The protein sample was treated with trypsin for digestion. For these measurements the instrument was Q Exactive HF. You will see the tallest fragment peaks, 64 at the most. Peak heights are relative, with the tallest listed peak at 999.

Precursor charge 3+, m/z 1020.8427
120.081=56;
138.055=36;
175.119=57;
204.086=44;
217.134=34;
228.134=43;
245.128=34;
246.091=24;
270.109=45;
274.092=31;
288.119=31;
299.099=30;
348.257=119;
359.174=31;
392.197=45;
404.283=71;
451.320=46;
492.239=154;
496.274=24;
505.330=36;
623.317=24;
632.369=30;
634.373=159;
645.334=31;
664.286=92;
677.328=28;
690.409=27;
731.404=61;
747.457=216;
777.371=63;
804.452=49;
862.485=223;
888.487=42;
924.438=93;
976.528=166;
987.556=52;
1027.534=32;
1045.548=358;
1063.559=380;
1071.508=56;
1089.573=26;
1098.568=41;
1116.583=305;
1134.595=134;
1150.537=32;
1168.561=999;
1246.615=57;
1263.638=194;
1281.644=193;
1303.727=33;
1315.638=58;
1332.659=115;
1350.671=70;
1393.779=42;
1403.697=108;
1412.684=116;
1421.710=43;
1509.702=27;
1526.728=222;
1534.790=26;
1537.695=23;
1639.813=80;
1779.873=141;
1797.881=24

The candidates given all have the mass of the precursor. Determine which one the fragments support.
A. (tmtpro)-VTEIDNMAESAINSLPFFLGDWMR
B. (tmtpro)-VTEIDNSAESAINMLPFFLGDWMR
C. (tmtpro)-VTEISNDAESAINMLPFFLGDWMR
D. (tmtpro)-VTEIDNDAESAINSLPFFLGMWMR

Best fit: B
Ion types: b and y; matched: 15 for A, 25 for B, 23 for C and 8 for D.

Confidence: 0.99
Interpreted peaks: F immonium 120.08, y1 175.12, int(PF-28) 217.13, int(IN) 228.13, int(PF) 245.13, int(NM) 246.09, int(SAE-18) 270.11, int(SAE) 288.12, int(INM) 359.17, int(PFF) 392.20, b1 404.28, y3 492.24, b2 505.33, b3 634.37, y5 664.29, int(PFFLGD) 677.33, b4 747.46, y6 777.37, b5 862.49, y7 924.44, b6 976.53, b7-18 1045.55, b7 1063.56, y8 1071.51, b8-18 1116.58, b8 1134.60, y9 1168.56, b9-17 1246.62, b9 1263.64, y10 1281.64, b10-18 1332.66, b10 1350.67, b11-18 1403.70, y11 1412.68, b11 1421.71, y12-17 1509.70, y12 1526.73, b12 1534.79, y13 1639.81, b14 1779.87, y15 1797.88